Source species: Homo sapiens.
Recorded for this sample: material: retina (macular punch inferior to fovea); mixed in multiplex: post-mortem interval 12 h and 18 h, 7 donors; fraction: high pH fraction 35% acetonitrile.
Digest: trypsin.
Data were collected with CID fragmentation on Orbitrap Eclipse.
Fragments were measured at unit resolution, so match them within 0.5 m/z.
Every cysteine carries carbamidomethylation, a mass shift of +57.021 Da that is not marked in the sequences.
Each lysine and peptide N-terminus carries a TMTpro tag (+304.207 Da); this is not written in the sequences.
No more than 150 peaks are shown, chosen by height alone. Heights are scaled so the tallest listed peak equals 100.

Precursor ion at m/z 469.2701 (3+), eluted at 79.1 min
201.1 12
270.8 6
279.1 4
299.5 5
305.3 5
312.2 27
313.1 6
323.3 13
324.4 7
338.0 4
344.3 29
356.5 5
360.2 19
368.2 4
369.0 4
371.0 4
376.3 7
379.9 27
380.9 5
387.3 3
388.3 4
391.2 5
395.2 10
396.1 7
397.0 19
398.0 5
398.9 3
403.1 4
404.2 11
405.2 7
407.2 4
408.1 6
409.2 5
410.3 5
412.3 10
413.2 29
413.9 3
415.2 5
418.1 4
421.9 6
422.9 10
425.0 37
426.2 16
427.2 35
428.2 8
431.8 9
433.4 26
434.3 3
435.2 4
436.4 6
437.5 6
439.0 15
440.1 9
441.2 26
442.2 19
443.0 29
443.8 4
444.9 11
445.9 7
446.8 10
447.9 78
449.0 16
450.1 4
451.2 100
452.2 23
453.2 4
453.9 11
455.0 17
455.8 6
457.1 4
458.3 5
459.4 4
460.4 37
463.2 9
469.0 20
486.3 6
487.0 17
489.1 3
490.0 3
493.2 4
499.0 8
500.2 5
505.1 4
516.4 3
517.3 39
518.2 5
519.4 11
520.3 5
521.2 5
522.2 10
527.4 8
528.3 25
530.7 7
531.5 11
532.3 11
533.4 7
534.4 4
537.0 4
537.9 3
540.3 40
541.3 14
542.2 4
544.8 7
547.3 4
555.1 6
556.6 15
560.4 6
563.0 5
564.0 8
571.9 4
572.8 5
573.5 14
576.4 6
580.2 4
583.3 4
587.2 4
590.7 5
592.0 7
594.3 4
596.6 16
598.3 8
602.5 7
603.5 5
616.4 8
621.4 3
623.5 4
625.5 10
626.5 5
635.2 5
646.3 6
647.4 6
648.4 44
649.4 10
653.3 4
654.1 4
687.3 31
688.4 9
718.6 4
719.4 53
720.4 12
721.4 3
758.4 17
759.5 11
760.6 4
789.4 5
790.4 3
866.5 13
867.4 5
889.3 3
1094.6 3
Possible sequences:
  VLMAFLDHR | 0.99
Modified residues: only the fixed ones; Chemical formula: C58[13C]7H105N15[15N]2O15S; Calculated monoisotopic mass: 1404.7872 Da; Mass error: +0.9 ppm; Explained intensity: 30%; Source protein: Exportin-T (XPOT, O43592); Protein's organism: Homo sapiens; Peptide ends: one end was not made by the enzyme
Peaks accounted for:
719.4 → b4
648.4 → b3
540.3 → y4
517.3 → b2
425.0 → b5-H2O^2
427.2 → y3
687.3 → y5
344.3 → y5^2
312.2 → y2
379.9 → y6^2
360.2 → b4^2
758.4 → y6
541.3 → y4 13C
866.5 → b5
720.4 → b4 13C
404.2 → b1
649.4 → b3 13C
688.4 → y5 13C
428.2 → y3 13C
376.3 → a1
518.2 → b2 13C
867.4 → b5 13C
1094.6 → b7
889.3 → y7